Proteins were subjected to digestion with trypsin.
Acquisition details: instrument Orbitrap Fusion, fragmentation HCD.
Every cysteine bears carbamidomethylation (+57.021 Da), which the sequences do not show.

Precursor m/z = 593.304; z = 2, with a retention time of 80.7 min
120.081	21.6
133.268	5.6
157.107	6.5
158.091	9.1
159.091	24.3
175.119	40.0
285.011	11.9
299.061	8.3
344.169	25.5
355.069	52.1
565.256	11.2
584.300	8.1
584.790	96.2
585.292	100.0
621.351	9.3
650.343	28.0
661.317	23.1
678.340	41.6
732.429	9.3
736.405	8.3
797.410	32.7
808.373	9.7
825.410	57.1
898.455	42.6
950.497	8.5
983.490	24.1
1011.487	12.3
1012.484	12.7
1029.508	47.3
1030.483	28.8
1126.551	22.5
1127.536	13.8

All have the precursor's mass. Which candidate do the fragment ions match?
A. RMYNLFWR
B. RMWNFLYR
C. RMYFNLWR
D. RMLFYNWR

A
Per candidate, the matched b and y ions number 8 for A, 4 for B, 5 for C and 5 for D.

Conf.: 0.99
Ion assignments:
- 120.08: Imm-F
- 157.11: y1-H2O+
- 158.09: y1-NH3+
- 159.09: Imm-W
- 175.12: y1+
- 344.17: y2-NH3+
- 565.26: b4+
- 584.30: prec-H2O++
- 584.79: prec-NH3++
- 585.29: prec-NH3++ iso1
- 621.35: y4+
- 650.34: a5+
- 661.32: b5-NH3+
- 678.34: b5+
- 797.41: a6+
- 825.41: b6+
- 898.46: y6+
- 983.49: a7+
- 1011.49: b7+
- 1012.48: b7+ iso1
- 1029.51: y7+